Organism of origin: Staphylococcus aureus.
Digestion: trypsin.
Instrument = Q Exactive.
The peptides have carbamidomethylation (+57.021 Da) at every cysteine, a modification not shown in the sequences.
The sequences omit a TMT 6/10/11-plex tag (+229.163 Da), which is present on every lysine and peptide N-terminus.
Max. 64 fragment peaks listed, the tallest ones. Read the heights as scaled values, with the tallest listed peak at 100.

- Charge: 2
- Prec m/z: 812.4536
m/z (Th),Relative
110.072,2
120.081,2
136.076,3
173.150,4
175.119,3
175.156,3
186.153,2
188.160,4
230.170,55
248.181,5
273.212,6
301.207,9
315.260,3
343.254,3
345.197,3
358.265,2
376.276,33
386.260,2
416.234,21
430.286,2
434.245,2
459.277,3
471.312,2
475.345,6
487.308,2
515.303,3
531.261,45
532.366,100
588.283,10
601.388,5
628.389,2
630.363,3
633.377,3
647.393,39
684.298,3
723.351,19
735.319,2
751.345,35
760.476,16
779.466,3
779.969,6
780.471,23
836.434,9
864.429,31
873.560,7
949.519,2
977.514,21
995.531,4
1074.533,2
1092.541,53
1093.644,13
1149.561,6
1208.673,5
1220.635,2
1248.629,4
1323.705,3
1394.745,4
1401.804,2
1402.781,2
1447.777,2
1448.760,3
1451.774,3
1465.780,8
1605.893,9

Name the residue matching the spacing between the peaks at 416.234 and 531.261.
Observed 115.027, residue mass 115.027, matched to aspartate (D).

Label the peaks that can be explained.
532.37  y3
230.17  intact tag
1092.54  b8
531.26  b3
647.39  y4
751.35  b5
376.28  y1
864.43  b6
977.51  b7
416.23  b2
723.35  a5
760.48  y5
1093.64  y8
588.28  b4
836.43  a6
301.21  b1
873.56  y6
273.21  a1
475.35  y2
1149.56  b9
1208.67  y9
1248.63  b10
136.08  Y immonium
630.36  y4-NH3
1323.71  y10
949.52  a7
1220.64  a10
1074.53  b8-H2O
358.27  y1-H2O

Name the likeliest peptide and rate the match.
ADDGYILN[Deamidated]GVK
How sure: near certain, 99%

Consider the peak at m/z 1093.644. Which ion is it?
The peak at m/z 1093.644 belongs to y8, i.e. the last 8 residues (GYILNGVK), charge 1+.

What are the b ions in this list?
b1, b2, b3, b4, b5, b6, b7, b8, b9 and b10.

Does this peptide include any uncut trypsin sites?
No.